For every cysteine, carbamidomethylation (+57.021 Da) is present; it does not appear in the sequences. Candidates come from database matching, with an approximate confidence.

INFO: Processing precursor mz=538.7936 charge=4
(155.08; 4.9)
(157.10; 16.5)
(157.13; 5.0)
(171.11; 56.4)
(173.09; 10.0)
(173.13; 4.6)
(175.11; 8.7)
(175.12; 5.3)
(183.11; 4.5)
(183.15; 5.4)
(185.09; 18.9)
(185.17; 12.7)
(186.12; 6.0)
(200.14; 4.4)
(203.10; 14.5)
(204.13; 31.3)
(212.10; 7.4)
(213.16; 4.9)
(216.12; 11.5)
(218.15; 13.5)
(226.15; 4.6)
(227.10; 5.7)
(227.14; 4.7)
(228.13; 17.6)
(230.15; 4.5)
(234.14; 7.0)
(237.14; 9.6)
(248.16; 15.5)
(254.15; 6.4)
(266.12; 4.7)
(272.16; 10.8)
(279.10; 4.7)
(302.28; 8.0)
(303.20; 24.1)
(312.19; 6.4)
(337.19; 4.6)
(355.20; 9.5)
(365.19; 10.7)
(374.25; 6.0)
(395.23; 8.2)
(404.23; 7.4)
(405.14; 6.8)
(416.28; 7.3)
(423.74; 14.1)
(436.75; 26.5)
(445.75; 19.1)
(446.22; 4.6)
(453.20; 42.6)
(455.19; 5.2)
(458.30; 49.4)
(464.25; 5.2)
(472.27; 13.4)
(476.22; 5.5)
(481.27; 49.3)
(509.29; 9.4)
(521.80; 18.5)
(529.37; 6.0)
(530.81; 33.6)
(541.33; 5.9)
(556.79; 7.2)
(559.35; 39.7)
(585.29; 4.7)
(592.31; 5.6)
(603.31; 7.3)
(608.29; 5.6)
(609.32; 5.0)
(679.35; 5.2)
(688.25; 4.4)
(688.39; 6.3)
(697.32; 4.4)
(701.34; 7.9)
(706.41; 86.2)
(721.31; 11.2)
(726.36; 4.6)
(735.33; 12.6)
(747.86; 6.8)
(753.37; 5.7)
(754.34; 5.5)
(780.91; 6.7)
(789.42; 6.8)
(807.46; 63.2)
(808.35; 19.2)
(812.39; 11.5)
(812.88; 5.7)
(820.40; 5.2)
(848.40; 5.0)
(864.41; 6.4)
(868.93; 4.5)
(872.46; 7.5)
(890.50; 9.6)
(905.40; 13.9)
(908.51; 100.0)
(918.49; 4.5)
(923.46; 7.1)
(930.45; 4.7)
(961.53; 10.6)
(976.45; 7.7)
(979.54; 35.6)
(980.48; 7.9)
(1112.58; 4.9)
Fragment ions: y2 204.13; y3 303.20; y4 416.28; y5 529.37; y10 1112.58; y10^2+ 556.79; y14^2+ 780.91; y16^3+ 609.32; b2 228.13; b4 464.25; b5 592.31; b13^2+ 747.86; b14^2+ 812.39; b15^2+ 868.93; y2-H2O 186.12; a2 200.14
Putative peptide: VQVHQPTLHPNQDELIVGK
Confidence: fairly high
Other contenders: nothing close
Explained intensity: 12% | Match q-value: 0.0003 | From protein: Sar1A, Ras superfamily GTPase (Sar1A, D7FXN4) | Position in protein: 45-63 | Observed mass: 2151.145 Da

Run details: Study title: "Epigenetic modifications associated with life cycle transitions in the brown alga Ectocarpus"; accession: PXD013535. Sampled organism(s): Ectocarpus siliculosus. Conditions of this sample: strain: Ec32; material: histones from isolated nuclei; extract: acid-extracted histones, SDS-PAGE gel band, protease digest. Protease: trypsin. Run on Q Exactive HF-X, fragmented with HCD.